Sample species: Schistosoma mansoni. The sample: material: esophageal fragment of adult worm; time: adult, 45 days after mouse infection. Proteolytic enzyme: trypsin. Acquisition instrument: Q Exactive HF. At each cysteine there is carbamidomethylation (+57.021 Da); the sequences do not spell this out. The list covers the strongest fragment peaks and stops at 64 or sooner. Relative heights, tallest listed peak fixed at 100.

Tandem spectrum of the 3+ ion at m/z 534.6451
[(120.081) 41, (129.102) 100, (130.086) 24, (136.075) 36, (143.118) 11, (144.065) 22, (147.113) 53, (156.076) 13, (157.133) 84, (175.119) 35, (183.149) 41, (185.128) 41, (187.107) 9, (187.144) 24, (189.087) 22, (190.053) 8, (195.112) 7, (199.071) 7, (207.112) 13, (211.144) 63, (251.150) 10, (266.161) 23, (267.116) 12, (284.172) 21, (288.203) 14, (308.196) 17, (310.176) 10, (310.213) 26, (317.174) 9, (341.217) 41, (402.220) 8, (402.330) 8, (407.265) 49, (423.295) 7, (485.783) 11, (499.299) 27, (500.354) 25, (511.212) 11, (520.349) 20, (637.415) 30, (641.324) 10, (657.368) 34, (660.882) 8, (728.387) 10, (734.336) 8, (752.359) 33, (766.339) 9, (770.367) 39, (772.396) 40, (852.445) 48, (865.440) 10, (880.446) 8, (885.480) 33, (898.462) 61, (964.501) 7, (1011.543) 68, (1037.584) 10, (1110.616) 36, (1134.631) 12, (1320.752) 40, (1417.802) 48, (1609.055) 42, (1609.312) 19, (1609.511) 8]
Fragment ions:
147.113	y1
284.172	y2
641.324	y5
770.367	y6
898.462	y7
1011.543	y8
1110.616	y9
1320.752	y11
660.882	y11 2+
1417.802	y12
185.128	b2
129.102	y1-H2O
130.086	y1-NH3
266.161	y2-H2O
752.359	y6-H2O
880.446	y7-H2O
157.133	a2
308.196	internal PPL
310.213	internal PLV
407.265	internal PPLV
423.295	internal PLVI
520.349	internal PPLVI
Best candidate: LAPPLVIKEDELHK 0.99
Modifications: none; Elemental formula: C74H124N18O21; Theoretical neutral mass: 1600.9188 Da; Precursor error: -3.3 ppm; Explained intensity: 49%; Cleavages seen: 9 of 13; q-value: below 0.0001
Another precursor seems to contribute: ALLDSAPAVGR (2+, m/z 535.30): y1 175.119, y5 499.299, y7 657.368, y8 772.396, y9 885.480